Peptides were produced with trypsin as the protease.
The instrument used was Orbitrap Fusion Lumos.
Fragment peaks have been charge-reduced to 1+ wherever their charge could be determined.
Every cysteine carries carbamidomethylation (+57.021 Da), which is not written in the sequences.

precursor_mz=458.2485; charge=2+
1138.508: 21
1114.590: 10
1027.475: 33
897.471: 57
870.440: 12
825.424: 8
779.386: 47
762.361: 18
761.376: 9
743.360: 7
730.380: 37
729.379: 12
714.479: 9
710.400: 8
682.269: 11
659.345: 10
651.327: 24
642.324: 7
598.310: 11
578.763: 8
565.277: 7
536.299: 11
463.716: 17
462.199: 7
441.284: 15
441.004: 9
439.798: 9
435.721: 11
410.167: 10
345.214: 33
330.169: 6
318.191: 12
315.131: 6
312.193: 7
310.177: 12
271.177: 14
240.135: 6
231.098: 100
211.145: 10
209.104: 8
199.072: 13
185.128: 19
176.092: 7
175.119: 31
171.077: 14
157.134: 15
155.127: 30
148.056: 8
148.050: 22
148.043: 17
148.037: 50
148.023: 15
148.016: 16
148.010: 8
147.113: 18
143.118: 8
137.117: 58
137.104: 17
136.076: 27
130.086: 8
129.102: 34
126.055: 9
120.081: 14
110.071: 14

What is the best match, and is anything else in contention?
K(+8)QDAFYK(+8)
Conf.: 0.99

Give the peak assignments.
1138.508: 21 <none>
1114.590: 10 <none>
1027.475: 33 <none>
897.471: 57 <none>
870.440: 12 <none>
825.424: 8 <none>
779.386: 47 <y6>
762.361: 18 <y6-NH3>
761.376: 9 <b6>
743.360: 7 <b6-H2O>
730.380: 37 <none>
729.379: 12 <none>
714.479: 9 <none>
710.400: 8 <none>
682.269: 11 <none>
659.345: 10 <none>
651.327: 24 <y5>
642.324: 7 <none>
598.310: 11 <b5>
578.763: 8 <none>
565.277: 7 <none>
536.299: 11 <y4>
463.716: 17 <none>
462.199: 7 <none>
441.284: 15 <none>
441.004: 9 <none>
439.798: 9 <none>
435.721: 11 <none>
410.167: 10 <none>
345.214: 33 <none>
330.169: 6 <none>
318.191: 12 <y2>
315.131: 6 <none>
312.193: 7 <none>
310.177: 12 <none>
271.177: 14 <none>
240.135: 6 <none>
231.098: 100 <none>
211.145: 10 <none>
209.104: 8 <none>
199.072: 13 <none>
185.128: 19 <none>
176.092: 7 <none>
175.119: 31 <none>
171.077: 14 <none>
157.134: 15 <none>
155.127: 30 <y1>
148.056: 8 <none>
148.050: 22 <none>
148.043: 17 <none>
148.037: 50 <none>
148.023: 15 <none>
148.016: 16 <none>
148.010: 8 <none>
147.113: 18 <none>
143.118: 8 <none>
137.117: 58 <y1-H2O>
137.104: 17 <none>
136.076: 27 <immonium Y>
130.086: 8 <none>
129.102: 34 <none>
126.055: 9 <none>
120.081: 14 <immonium F>
110.071: 14 <none>

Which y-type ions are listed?
y1, y2, y4, y5 and y6.

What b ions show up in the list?
b5 and b6.